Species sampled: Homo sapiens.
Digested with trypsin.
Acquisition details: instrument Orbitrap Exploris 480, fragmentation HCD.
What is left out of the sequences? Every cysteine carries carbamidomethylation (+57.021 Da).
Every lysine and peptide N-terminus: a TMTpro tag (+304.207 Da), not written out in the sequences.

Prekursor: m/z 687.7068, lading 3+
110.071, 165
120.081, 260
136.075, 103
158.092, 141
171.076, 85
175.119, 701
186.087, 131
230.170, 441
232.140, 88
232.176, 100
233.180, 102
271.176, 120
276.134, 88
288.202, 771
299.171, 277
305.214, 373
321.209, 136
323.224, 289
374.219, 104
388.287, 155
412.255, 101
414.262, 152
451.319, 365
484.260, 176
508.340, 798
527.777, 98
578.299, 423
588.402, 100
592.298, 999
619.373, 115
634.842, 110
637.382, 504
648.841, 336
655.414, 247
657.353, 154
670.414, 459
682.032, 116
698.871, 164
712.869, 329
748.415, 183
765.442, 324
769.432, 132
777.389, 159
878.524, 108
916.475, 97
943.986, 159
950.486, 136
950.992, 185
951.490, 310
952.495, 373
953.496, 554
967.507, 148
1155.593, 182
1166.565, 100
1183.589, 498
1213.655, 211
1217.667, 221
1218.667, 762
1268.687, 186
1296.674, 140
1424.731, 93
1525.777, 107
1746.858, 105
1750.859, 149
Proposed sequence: REFTESQ[Deamidated]LQEGK [high]
Modified residues: deamidation on Q7
Precursor error: -2.4 ppm
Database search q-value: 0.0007
From protein: Transgelin (TAGLN, Q01995)
Residues: 161-172
Organism: Homo sapiens
Residues the ladder does not order: R1-E5
Assignments: 120.081 F immonium, 305.214 whole tag, 374.219 y4-H2O++, 451.319 y1, 484.260 b5++, 508.340 y2, 527.777 b6++, 592.298 b7++, 619.373 y3-H2O, 637.382 y3, 648.841 b8++, 682.032 precursor-NH3+++, 712.869 b9++, 748.415 y4-NH3, 765.442 y4, 777.389 b10++, 878.524 y5, 950.486 b5-NH3, 967.507 b5, 1155.593 a7, 1166.565 b7-NH3, 1183.589 b7, 1296.674 b8, 1424.731 b9